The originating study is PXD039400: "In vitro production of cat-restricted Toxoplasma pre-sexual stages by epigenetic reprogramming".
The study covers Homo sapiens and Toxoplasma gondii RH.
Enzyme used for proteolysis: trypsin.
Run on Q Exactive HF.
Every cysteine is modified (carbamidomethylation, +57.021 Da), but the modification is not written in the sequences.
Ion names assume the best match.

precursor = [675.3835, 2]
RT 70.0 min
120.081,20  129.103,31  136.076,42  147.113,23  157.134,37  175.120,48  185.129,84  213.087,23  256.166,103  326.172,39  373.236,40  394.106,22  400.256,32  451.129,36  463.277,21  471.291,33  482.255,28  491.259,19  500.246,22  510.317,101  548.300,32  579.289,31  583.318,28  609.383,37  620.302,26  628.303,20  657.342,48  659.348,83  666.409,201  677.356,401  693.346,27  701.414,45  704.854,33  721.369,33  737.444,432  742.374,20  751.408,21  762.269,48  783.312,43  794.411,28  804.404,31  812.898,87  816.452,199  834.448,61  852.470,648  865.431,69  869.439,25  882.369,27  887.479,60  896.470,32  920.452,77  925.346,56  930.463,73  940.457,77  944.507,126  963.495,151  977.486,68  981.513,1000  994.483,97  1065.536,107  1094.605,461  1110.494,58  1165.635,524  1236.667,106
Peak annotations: 157.134: a2; 175.120: y1; 185.129: b2; 256.166: b3; 482.255: y9-H2O(2+); 491.259: y9(2+); 510.317: y4; 583.318: y11(2+); 609.383: y5; 666.409: y6; 737.444: y7; 834.448: y8-H2O; 852.470: y8; 963.495: y9-H2O; 981.513: y9; 1094.605: y10; 1165.635: y11; 1236.667: y12
Matches:
- IAALEDAGVHVVR: firm
Mods: none
Calculated mass: 1348.7463 Da
Matched intensity: 61%
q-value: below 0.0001
Taxon: Toxoplasma gondii
Precursor neutral mass: 1348.752 Da